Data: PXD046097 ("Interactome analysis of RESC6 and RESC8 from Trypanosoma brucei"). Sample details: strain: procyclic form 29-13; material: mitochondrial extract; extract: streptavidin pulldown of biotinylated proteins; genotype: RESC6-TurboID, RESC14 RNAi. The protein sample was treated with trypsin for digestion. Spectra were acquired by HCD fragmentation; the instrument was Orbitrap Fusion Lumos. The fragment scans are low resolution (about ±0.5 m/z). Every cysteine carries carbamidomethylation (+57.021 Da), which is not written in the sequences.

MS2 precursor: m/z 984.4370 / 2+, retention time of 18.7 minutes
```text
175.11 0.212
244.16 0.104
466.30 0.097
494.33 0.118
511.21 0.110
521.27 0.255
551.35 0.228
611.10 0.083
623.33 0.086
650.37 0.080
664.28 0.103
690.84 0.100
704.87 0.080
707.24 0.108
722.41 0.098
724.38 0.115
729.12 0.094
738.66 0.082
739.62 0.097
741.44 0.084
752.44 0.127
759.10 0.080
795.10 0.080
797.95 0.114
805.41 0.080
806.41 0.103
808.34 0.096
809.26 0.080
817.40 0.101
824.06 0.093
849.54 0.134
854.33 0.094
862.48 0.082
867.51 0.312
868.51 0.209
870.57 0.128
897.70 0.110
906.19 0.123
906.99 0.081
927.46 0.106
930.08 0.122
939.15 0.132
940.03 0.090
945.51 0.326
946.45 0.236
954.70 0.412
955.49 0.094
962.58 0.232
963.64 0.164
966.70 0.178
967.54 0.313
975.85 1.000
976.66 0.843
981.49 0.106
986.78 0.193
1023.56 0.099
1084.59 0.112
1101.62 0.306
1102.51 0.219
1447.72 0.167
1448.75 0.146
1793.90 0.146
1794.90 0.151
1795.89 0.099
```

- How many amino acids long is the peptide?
  17 amino acid residues.

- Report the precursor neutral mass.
  The value is 1966.859 Da, the product of (m/z − 1.00728) and 2.

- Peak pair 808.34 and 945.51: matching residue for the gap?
  The spacing comes out at 137.17. That corresponds to histidine (H), residue mass 137.06.

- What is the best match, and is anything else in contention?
  * AATLHEEDRHTGECGER (prob. 0.99)

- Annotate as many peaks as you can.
  175.11 -> y1, 244.16 -> b3, 466.30 -> a5, 494.33 -> b5, 521.27 -> y4, 551.35 -> y9(2+), 623.33 -> b6, 650.37 -> y5, 707.24 -> y6, 724.38 -> a7 or b13(2+), 752.44 -> b7, 806.41 -> y13(2+), 808.34 -> y7, 849.54 -> b8-H2O, 867.51 -> b8, 868.51 -> b8 iso1, 897.70 -> b16(2+), 927.46 -> y8-H2O, 945.51 -> y8, 946.45 -> y8 iso1, 975.85 -> parent-H2O(2+), 1023.56 -> b9, 1084.59 -> y9-NH3, 1101.62 -> y9, 1102.51 -> y9 iso1, 1447.72 -> b13, 1448.75 -> b13 iso1, 1793.90 -> b16, 1794.90 -> b16 iso1

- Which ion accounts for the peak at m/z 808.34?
  m/z 808.34 = y7; the last 7 residues (TGECGER), charge 1+.